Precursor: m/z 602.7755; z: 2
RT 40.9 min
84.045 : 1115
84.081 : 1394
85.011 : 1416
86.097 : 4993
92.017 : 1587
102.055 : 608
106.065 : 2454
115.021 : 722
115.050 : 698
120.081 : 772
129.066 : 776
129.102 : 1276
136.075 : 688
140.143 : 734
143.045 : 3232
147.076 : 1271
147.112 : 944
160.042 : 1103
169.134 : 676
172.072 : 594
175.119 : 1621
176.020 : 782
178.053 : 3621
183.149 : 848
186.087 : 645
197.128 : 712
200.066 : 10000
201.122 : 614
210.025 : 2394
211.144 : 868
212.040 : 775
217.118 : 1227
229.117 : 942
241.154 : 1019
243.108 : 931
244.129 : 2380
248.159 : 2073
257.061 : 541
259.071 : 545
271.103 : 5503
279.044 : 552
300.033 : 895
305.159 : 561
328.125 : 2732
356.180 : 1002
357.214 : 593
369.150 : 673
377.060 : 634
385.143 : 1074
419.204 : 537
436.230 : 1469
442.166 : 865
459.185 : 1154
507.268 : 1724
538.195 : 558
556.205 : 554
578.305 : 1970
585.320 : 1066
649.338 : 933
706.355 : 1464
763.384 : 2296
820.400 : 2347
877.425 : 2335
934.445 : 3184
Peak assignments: 175.119 (y(1) +R); 436.230 (y(4) +GGF); 507.268 (y(5) +A); 578.305 (y(6) +A); 649.338 (y(7) +A); 706.355 (y(8) +G); 763.384 (y(9) +G); 820.400 (y(10) +G); 877.425 (y(11) +G); 934.445 (y(12) +G); 143.045 (b(2) +[Formyl]-GG); 200.066 (b(3) +G); 271.103 (b(4) +A); 328.125 (b(5) +G); 385.143 (b(6) +G); 442.166 (b(7) +G); 556.205 (b(9) +GG); 305.159 (y(2)-NH3); 419.204 (y(4)-NH3); 538.195 (b(9)-H2O); 115.050 (a(2)); 172.072 (a(3)); 243.108 (a(4)); 129.066 (internal GA); 186.087 (internal GGA); 120.081 (imm. F)
Possible sequences:
* [Formyl]-GGGAGGGGGAAAGGFR [90%]
Chemical formula: C48H73N19O18
Precursor error: -1.4 ppm
Matched intensity: 51%
From protein: Translation initiation factor IF-2 (infB, I7FJV9)
Position in protein: 266-281
Order not shown by the fragments: G1-G2, G13-F15

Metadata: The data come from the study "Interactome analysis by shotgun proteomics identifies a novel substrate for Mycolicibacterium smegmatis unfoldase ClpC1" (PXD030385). organism=Mycolicibacterium smegmatis MC2 155. The sample: strain: MC2155; treatment: anti-FLAG co-immunoprecipitation. Peptides were produced with trypsin as the protease. What were the spectra measured on? Q Exactive.